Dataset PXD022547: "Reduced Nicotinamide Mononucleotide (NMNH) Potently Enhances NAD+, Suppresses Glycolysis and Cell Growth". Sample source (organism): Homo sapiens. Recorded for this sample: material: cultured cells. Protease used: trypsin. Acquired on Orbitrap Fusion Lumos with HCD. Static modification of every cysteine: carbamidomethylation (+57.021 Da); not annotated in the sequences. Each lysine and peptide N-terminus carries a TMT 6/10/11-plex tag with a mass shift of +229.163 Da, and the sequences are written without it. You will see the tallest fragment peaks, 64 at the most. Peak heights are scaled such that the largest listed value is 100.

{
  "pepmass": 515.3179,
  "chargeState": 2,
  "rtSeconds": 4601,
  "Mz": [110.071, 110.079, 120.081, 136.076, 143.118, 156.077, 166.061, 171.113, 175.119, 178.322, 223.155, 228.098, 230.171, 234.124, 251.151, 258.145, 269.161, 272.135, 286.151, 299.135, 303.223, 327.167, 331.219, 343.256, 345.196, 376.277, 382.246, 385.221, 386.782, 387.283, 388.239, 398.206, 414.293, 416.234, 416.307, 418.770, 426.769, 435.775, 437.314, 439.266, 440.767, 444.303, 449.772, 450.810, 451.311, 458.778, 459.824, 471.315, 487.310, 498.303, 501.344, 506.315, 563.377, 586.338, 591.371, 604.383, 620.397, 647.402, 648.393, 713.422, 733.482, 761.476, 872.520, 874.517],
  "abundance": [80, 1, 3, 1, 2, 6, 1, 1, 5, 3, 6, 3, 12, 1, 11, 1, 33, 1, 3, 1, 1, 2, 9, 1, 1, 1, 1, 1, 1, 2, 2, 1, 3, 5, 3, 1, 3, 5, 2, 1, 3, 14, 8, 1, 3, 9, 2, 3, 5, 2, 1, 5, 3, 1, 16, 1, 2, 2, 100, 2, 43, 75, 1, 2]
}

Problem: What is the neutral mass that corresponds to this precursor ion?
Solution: Applying (m/z − 1.00728) × 2 yields 1028.621 Da.

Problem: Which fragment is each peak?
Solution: 269.16 = y2; 382.25 = y3; 439.27 = y4; 586.34 = y5; 331.22 = b1; 444.30 = b2; 591.37 = b3; 648.39 = b4; 761.48 = b5; 449.77 = b6^2+; 251.15 = y2-H2O; 440.77 = b6-H2O^2+; 303.22 = a1; 416.31 = a2; 563.38 = a3; 620.40 = a4; 733.48 = a5; 506.32 = parent-H2O^2+; 143.12 = internal GL-CO; 171.11 = internal GL; 110.07 = immonium H; 120.08 = immonium F; 230.17 = tag ion

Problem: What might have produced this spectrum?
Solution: TLFGLHL (99%)

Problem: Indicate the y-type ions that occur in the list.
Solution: y2, y3, y4 and y5.

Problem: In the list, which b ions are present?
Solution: b1, b2, b3, b4, b5 and b6.